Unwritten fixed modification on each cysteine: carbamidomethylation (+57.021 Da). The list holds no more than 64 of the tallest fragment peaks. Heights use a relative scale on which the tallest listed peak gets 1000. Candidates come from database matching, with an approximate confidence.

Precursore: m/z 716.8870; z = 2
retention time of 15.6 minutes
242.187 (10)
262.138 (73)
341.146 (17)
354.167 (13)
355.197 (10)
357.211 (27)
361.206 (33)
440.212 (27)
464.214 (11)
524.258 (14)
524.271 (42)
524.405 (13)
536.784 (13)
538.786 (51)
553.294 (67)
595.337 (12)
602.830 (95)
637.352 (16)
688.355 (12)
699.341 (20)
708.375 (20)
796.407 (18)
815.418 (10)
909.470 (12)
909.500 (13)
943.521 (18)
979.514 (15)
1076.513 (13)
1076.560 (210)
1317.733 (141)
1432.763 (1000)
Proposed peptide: DLKPENVLYVDK
Match probability: 99%
Mods: none
Elemental formula: C65H105N15O21
Calculated monoisotopic mass: 1431.7609 Da
Intensity explained: 92%
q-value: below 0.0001
Protein match: Calcium/calmodulin-dependent protein kinase II (CMK2, P22517)
Residues: 171-182
Fragment ions:
mz,ion
1432.763,precursor
1076.560,y9
1317.733,y11
602.830,y10^2
262.138,y2
553.294,internal PENVL
538.786,y9^2
524.271,y4
361.206,y3
357.211,b3
440.212,internal PENV
708.375,precursor-NH3^2
796.407,b7
341.146,internal PEN
637.352,y5
979.514,y8
536.784,b9^2
909.500,b8
355.197,internal KPE

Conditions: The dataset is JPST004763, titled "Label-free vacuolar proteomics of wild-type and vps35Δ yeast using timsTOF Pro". organism=Saccharomyces cerevisiae. Conditions of this sample: strain: BY4741; material: isolated vacuoles; genotype: vps35 deletion; time: stationary phase. The protein sample was treated with trypsin for digestion. Spectra from timsTOF Pro.